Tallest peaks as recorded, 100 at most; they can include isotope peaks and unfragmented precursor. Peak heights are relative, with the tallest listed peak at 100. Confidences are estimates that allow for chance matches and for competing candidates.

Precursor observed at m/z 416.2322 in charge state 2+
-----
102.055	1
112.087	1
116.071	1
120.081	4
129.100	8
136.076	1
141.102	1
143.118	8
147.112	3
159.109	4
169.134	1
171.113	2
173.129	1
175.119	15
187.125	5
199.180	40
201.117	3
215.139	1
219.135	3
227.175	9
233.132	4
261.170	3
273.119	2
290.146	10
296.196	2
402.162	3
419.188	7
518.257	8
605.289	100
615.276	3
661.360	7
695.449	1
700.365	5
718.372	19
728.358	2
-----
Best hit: LLSVEDR (confidence 99%)
Formula: C35H62N10O13
Error: +0.1 ppm
Bond coverage: 6 of 6
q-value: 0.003
Peak annotations: immonium E 102.055 | immonium R-NH3 112.087 | y1 175.119 | a2 199.180 | b2 227.175 | y2-NH3 273.119 | y2 290.146 | b3-H2O 296.196 | y3-NH3 402.162 | y3 419.188 | y4 518.257 | y5 605.289 | y6-H2O 700.365 | y6 718.372

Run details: Protein digestion was performed with trypsin.